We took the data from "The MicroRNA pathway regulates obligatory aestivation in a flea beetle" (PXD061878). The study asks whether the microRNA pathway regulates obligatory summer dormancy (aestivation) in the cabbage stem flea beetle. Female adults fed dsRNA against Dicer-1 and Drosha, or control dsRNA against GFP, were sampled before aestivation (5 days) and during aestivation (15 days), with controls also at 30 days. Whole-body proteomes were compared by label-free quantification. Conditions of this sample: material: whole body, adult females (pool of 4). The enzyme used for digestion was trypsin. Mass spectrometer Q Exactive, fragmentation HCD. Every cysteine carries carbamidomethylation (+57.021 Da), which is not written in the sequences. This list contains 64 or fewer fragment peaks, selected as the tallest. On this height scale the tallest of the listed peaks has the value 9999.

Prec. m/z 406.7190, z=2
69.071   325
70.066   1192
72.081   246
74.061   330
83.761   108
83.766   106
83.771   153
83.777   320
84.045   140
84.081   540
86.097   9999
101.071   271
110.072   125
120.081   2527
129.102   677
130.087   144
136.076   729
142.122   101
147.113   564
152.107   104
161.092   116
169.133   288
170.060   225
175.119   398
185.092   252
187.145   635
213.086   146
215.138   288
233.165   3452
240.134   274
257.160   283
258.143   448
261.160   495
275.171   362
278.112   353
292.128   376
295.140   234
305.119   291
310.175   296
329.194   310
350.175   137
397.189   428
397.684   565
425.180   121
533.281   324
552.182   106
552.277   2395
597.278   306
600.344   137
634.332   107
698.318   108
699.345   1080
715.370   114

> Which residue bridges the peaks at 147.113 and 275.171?
Difference 128.058, in line with glutamine (Q) (residue mass 128.059).

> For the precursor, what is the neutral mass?
The value is 811.423 Da, the product of (m/z − 1.00728) and 2.

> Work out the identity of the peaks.
147.113: y1 +K | 275.171: y2 +Q | 552.277: y5 +GGY | 699.345: y6 +F | 350.175: y6++ | 261.160: b2 +IF | 129.102: y1-H2O | 130.087: y1-NH3 | 257.160: y2-H2O | 258.143: y2-NH3 | 233.165: a2 | 278.112: internal GGY | 292.128: internal YQ | 425.180: internal FGGY | 84.045: Q-NH3 immonium | 84.081: K-NH3 immonium | 86.097: L/I immonium | 101.071: Q immonium | 120.081: F immonium | 136.076: Y immonium

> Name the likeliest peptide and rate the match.
IFGGYQK - 90%

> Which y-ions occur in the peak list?
y1, y2, y5 and y6.

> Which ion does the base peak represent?
m/z 86.097 corresponds to L/I immonium, i.e. the immonium ion of leucine or isoleucine.

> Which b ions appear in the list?
b2.